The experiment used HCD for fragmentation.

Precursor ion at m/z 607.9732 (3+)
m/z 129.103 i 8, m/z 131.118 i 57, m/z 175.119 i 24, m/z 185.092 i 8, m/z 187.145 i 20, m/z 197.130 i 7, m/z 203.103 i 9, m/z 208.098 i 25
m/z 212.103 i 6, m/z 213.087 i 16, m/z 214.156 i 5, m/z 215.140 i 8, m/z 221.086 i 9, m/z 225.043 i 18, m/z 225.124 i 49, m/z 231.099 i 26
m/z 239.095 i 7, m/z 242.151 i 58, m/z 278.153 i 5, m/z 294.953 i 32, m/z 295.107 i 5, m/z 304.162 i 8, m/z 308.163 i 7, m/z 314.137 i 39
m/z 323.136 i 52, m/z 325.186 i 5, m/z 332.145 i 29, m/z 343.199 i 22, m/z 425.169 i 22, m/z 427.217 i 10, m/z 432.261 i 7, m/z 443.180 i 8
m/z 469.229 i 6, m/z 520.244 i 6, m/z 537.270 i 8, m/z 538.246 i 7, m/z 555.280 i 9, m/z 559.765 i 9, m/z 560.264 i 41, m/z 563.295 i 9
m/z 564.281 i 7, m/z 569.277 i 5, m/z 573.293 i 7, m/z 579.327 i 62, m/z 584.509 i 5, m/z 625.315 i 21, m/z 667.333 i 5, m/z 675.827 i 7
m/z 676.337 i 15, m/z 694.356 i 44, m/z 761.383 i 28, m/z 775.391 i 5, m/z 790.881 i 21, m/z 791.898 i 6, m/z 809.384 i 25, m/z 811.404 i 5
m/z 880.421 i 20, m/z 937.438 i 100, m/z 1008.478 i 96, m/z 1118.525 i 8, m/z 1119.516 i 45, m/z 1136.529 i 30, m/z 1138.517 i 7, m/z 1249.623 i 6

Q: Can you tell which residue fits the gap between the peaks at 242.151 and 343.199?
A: A gap of 101.048 fits threonine (T), residue mass 101.048.

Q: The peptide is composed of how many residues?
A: Peptide length = 16 residues.

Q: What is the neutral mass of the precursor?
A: Result 1820.898 Da; calc: (m/z − 1.00728) × 3.

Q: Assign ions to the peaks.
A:
m/z 175.12: y1
m/z 304.16: y2
m/z 432.26: y3
m/z 579.33: y4
m/z 694.36: y5
m/z 809.38: y6
m/z 880.42: y7
m/z 937.44: y8
m/z 469.23: y8^2
m/z 1008.48: y9
m/z 1136.53: y10
m/z 1249.62: y11
m/z 625.32: y11^2
m/z 790.88: y14^2
m/z 242.15: b2
m/z 343.20: b3
m/z 573.29: b5
m/z 676.34: y5-18
m/z 1118.53: y10-18
m/z 1119.52: y10-17
m/z 559.77: y10-18^2
m/z 560.26: y10-17^2
m/z 667.33: y12-17^2
m/z 225.12: b2-17
m/z 325.19: b3-18
m/z 555.28: b5-18
m/z 214.16: a2
m/z 187.15: int TI-28
m/z 197.13: int TI-18
m/z 203.10: int TE-28
m/z 213.09: int TE-18
m/z 215.14: int TI
m/z 231.10: int TE
m/z 314.14: int TET-18
m/z 332.15: int TET
m/z 520.24: int DFKE

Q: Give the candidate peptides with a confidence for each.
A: {"LQTETIQAGADDFKER": "very high, 99%"}

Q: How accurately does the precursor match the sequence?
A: Error in ppm: +4.0 (calculated m/z 607.9708).

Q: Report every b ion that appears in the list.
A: b2, b3 and b5.